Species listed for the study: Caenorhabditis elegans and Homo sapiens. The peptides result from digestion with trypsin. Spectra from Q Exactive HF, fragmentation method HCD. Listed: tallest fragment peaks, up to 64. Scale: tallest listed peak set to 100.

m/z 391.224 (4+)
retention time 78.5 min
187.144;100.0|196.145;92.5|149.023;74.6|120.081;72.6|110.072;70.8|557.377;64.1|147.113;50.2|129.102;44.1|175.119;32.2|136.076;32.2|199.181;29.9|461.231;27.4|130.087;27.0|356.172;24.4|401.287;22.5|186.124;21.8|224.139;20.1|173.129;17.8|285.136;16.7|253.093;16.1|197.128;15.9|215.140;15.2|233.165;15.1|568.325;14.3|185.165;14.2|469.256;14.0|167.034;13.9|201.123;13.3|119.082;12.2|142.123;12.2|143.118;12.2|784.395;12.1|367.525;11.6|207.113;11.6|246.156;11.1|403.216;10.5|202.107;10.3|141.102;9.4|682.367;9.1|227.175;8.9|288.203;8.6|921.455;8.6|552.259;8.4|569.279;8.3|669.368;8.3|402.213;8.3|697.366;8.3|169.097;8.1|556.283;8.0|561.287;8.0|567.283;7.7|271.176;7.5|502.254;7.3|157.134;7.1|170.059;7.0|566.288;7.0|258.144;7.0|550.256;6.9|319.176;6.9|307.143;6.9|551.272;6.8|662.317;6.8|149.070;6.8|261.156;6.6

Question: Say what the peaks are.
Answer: 147.113 y1, 556.283 y5, 669.368 y6, 784.395 y7, 921.455 y8, 461.231 y8 2+, 561.287 y10 2+, 215.140 b2, 129.102 y1-H2O, 130.087 y1-NH3, 502.254 y9-NH3 2+, 197.128 b2-H2O, 187.144 a2, 110.072 H immonium

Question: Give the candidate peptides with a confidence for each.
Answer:
1. TIILTVHDIGTNHK (prob. 0.99)

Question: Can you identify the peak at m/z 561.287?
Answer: mz=561.287; ion=y10 2+; description=the last 10 residues (TVHDIGTNHK), charge 2+

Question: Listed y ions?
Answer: y1, y5, y6, y7, y8 and y10.